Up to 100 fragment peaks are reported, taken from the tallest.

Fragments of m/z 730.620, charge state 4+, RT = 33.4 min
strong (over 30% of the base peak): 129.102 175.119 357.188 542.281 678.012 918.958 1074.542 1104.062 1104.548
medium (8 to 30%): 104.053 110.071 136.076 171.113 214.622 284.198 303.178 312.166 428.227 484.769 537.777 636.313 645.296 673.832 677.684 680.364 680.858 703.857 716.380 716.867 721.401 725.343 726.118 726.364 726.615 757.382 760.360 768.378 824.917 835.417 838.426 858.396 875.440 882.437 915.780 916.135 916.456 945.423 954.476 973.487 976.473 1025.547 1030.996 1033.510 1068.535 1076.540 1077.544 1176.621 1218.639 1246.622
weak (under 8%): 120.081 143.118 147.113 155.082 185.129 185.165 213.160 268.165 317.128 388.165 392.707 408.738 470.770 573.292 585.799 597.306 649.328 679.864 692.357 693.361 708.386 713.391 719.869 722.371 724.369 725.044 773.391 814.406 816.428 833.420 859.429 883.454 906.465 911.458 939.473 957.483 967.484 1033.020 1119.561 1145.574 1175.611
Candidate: RRDGLDAAIDSTLENYSPERVSAIDR
Assignment confidence: 99%
Could also be: -
Mods: none | Elemental formula: C121H199N39O45 | Matched intensity: 45% | Source protein: Transcription antitermination protein NusB (nusB, B2UNF0) | Protein positions: 214-239 | Residues whose order the peaks leave open: R1-D3, G4-D6, Y16-E19, R20-D25
Peak annotations: y1 at 175.119, y7^2 at 408.738, y12^2 at 703.857, y13^2 at 768.378, y14^2 at 824.917, y15^2 at 875.440, y16^2 at 918.958, y17^2 at 976.473, y18^2 at 1033.020, y19^2 at 1068.535, y20^2 at 1104.062, y23^2 at 1246.622, b3^2 at 214.622, b6^2 at 357.188, b7^2 at 392.707, b8^2 at 428.227, b9^2 at 484.769, b10^2 at 542.281, b11^2 at 585.799, b12^2 at 636.313, b14^2 at 757.382, b15^2 at 814.406, b25^3 at 915.780, y9-NH3 at 1025.547, b8-NH3 at 838.426, p-H2O^4 at 726.118, p-NH3^4 at 726.364, int GL-CO at 143.118, int GL at 171.113, int AI at 185.129, imm Y at 136.076, p-NH3^4 13C at 726.615

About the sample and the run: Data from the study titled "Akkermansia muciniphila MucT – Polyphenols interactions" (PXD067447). The sample was taken from Akkermansia muciniphila ATCC BAA-835. Conditions of this sample: strain: MucT (ATCC BAA-835); material: cells; medium: basal medium; treatment: vehicle control; time: 21 h. Proteolysis was carried out with trypsin. Fragmentation by HCD; spectra measured on Orbitrap Exploris 480.